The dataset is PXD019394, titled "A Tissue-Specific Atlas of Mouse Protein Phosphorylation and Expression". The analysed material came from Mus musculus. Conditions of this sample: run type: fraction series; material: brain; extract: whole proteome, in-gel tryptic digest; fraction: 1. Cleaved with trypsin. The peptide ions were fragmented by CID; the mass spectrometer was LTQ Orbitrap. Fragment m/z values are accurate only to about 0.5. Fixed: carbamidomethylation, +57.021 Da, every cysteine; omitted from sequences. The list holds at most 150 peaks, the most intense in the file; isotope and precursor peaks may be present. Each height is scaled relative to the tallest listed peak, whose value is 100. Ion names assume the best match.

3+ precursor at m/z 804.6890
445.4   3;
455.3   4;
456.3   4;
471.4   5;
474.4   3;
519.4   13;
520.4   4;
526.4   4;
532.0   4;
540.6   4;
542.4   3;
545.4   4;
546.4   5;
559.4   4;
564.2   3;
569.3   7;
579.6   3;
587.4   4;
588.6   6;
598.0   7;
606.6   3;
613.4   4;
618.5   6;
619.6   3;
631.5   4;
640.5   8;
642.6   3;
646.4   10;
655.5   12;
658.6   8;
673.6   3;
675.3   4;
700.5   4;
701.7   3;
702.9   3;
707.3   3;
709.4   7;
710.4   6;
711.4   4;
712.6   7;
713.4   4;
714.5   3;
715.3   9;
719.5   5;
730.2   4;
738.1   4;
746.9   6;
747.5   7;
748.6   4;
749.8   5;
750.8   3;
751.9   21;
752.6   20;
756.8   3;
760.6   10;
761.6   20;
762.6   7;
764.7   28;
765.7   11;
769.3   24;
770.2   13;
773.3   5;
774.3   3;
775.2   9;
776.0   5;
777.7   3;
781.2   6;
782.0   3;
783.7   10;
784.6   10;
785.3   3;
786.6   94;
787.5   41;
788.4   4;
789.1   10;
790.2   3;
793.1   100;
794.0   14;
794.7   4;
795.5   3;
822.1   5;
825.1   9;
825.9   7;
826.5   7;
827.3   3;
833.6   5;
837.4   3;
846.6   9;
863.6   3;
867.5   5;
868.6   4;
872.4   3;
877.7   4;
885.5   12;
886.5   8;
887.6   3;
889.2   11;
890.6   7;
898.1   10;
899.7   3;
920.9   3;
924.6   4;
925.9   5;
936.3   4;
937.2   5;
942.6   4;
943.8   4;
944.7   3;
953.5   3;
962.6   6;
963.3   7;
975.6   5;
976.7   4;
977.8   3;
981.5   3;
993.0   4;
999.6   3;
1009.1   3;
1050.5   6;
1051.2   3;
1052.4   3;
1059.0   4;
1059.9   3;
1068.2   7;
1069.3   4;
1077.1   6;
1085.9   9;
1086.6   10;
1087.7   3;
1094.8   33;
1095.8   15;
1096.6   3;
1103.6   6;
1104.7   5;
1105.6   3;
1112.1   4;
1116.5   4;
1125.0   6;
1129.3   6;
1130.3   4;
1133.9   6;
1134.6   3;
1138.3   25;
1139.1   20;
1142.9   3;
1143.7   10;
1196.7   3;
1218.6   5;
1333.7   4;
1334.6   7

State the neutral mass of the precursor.
A neutral mass of 2411.045 Da follows from (m/z − 1.00728) × 3.

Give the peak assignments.
* 846.6 = y7
* 975.6 = y8
* 1103.6 = y9
* 1218.6 = y10
* 1333.7 = y11
* 764.7 = y13²⁺
* 1094.8 = y19²⁺
* 1138.3 = y20²⁺
* 885.5 = b8
* 655.5 = b12²⁺
* 783.7 = b14²⁺
* 898.1 = b16²⁺
* 1086.6 = y9-NH3
* 646.4 = b12-H2O²⁺
* 886.5 = b8+i
* 976.7 = y8+i
* 1087.7 = y9-NH3+i

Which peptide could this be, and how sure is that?
HSSTQTQDGHDDQEVEEQTLK
Est. probability: 99%

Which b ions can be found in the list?
b8, b12, b14 and b16.

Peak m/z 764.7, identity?
Ion y13²⁺ is the peak at m/z 764.7: the last 13 residues (GHDDQEVEEQTLK), charge 2+.

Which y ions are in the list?
y7, y8, y9, y10, y11, y13, y19 and y20.

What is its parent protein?
A-kinase anchor protein 9 (Akap9, Q70FJ1), residues 1641 to 1661.